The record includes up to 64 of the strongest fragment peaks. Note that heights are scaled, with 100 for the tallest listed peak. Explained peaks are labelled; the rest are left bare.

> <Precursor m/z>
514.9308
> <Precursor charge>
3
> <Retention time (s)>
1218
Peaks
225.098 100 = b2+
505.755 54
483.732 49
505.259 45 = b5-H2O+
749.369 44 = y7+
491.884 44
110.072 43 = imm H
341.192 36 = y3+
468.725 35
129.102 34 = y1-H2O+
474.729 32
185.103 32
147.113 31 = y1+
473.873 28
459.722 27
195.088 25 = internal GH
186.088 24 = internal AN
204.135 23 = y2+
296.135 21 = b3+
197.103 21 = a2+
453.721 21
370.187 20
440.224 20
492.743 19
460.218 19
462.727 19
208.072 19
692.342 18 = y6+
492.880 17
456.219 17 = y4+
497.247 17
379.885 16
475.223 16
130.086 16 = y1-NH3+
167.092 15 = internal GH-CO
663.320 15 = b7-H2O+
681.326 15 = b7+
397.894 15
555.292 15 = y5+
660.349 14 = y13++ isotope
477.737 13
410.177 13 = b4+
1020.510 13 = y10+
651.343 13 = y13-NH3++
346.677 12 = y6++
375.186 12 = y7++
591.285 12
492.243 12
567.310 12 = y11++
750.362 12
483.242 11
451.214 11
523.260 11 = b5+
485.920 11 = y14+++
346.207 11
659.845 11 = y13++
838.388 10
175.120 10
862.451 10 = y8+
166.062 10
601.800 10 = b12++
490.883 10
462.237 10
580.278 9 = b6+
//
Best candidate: SHANIGTIGHVDHGK (0.99)
Mods: none
Formula: C65H103N23O21
Monoisotopic mass: 1541.7699 Da
Precursor mass error: +0.4 ppm
Intensity explained: 52%
Backbone bonds with an ion: 14 of 14
Taxon: Bacillus atrophaeus
Precursor neutral mass: 1541.771 Da
Residues whose order the peaks leave open: none

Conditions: Sample organism: Bacillus atrophaeus ATCC 9372. Recorded for this sample: strain: ATCC 9372; material: spores; extract: SDS-PAGE single band, trypsin digest. Cleavage enzyme: trypsin. Measured on Q Exactive HF.